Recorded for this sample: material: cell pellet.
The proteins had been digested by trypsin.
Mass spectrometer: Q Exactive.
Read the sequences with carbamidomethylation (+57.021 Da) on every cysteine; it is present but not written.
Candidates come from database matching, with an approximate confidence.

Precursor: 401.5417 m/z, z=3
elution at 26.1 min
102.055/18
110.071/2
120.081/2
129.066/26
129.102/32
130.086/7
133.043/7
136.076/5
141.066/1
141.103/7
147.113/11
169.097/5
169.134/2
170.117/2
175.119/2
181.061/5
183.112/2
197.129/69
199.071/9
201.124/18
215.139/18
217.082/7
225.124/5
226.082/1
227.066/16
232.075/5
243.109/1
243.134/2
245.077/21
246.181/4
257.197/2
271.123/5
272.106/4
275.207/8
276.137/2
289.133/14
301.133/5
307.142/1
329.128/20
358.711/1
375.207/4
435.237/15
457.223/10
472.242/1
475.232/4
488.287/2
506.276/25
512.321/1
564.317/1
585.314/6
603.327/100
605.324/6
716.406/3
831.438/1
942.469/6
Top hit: EIEDLPACKK [99%]
Modified residues: only the fixed ones
Elemental formula: C51H87N13O18S
Calculated mass: 1201.6013 Da
Source protein: Putative peptidase (ygeY, A0A0B7GUD4)
Protein positions: 300-309
Precursor neutral mass: 1201.603 Da
Assignments: 102.055 is a1+, 129.102 is y1-H2O+, 130.086 is y1-NH3+, 133.043 is immonium C(cam), 147.113 is y1+, 215.139 is a2+, 225.124 is b2-H2O+, 243.134 is b2+, 257.197 is y2-H2O+, 275.207 is y2+, 329.128 is internal PAC, 358.711 is y6++, 435.237 is y3+, 457.223 is internal PACK, 506.276 is y4+, 603.327 is y5+, 716.406 is y6+, 831.438 is y7+, 942.469 is y8-H2O+